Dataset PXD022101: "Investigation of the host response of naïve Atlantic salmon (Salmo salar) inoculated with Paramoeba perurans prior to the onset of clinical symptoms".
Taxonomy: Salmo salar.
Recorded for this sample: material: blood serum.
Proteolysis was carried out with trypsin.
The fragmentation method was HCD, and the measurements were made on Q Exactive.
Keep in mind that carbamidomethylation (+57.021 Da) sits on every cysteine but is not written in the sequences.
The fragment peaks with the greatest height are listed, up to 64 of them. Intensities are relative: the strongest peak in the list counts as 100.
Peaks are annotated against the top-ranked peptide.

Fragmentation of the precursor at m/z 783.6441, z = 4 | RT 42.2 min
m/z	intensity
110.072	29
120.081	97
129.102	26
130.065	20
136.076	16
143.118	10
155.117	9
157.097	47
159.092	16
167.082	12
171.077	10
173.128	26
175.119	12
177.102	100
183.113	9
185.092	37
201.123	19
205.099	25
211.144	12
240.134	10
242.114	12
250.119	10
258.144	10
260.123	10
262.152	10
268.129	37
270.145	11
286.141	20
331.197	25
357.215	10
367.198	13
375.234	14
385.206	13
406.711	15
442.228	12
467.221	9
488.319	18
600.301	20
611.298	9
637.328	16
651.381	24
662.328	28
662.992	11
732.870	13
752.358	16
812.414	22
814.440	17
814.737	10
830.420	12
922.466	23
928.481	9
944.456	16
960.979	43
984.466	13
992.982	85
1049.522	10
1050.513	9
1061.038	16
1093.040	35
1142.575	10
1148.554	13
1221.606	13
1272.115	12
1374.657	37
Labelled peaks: 175.119 [y1], 262.152 [y2], 375.234 [y3], 488.319 [y4], 651.381 [y5], 814.440 [y6], 928.481 [y7], 1148.554 [y9], 1374.657 [y11], 944.456 [y15 2+], 992.982 [y16 2+], 662.328 [y16 3+], 1049.522 [y17 2+], 1093.040 [y18 2+], 1142.575 [y19 2+], 1221.606 [y21 2+], 814.737 [y21 3+], 1272.115 [y22 2+], 205.099 [b2], 960.979 [y16-CH4SO 2+], 984.466 [y16-NH3 2+], 1061.038 [y18-CH4SO 2+], 732.870 [b15-H2O 2+], 177.102 [a2], 157.097 [internal PS-CO], 167.082 [internal PS-H2O], 173.128 [internal TV-CO], 183.113 [internal TV-H2O], 185.092 [internal PS], 201.123 [internal TV], 211.144 [internal IP], 240.134 [internal SAV-H2O], 242.114 [internal TSA-H2O], 258.144 [internal SAV], 260.123 [internal TSA], 268.129 [internal PST-H2O], 286.141 [internal PST], 385.206 [internal PSTV], 611.298 [internal PTHM(ox)K], 110.072 [H immonium], 120.081 [F immonium], 136.076 [Y immonium]
Best hit: GFPSTVTSAVSIPTHM(ox)KPEGYNYYLLSR
Estimated probability: 99%
Other candidates: none
Modifications: oxidation on M16; Molecular formula: C142H215N35O43S; Calculated monoisotopic mass: 3130.5434 Da; Precursor mass error: +1.3 ppm; Bonds covered: 17 of 27; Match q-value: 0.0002; From protein: Proteoglycan 4 isoform X1 (LOC106584136, A0A1S3PA95); Position in protein: 684-711; Order not fixed by the main ion series: G1-F2, P3-V6, S8-A9, T14-K17, P18-E19, G20-Y21